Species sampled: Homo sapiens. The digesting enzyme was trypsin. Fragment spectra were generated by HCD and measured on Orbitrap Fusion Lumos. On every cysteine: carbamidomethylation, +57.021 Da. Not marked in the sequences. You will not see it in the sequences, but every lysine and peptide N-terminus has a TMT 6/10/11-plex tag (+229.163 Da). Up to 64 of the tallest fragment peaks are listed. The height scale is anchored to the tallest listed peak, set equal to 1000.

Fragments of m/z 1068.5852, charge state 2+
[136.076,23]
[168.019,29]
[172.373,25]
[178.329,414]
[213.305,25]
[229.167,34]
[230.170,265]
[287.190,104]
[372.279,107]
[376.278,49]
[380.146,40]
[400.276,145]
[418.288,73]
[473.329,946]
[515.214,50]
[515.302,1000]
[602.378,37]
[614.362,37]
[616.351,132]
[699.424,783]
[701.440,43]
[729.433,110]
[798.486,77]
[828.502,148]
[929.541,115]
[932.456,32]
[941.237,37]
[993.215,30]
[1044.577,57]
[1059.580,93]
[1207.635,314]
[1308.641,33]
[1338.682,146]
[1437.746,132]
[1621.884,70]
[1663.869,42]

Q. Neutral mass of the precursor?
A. Take the m/z, subtract 1.00728, multiply what remains by 2, and you get 2135.156 Da.

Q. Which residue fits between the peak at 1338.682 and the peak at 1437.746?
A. A difference of 99.064 is observed; it matches valine (V), residue mass 99.068.

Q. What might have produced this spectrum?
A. GIN[+0.9840]TLVTYDMVPEPK, probability 0.99

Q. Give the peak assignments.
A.
m/z 136.076: Y immonium
m/z 230.170: whole tag
m/z 287.190: b1
m/z 372.279: a2
m/z 376.278: y1
m/z 380.146: internal-TYD
m/z 400.276: b2
m/z 473.329: y2
m/z 515.302: b3
m/z 602.378: y3
m/z 616.351: b4
m/z 699.424: y4
m/z 701.440: a5
m/z 729.433: b5
m/z 798.486: y5
m/z 828.502: b6
m/z 929.541: b7
m/z 1044.577: y7
m/z 1059.580: precursor-H2O^2+
m/z 1207.635: b9
m/z 1338.682: b10
m/z 1437.746: b11
m/z 1621.884: y12
m/z 1663.869: b13

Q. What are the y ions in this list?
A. y1, y2, y3, y4, y5, y7 and y12.

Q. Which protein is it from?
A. Cytochrome c oxidase subunit 5A, mitochondrial (COX5A, P20674), residues 73 to 87.

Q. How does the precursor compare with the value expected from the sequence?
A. The theoretical value, m/z 1068.5868, yields a relative error of -1.5 ppm.

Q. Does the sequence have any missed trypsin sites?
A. Zero missed sites.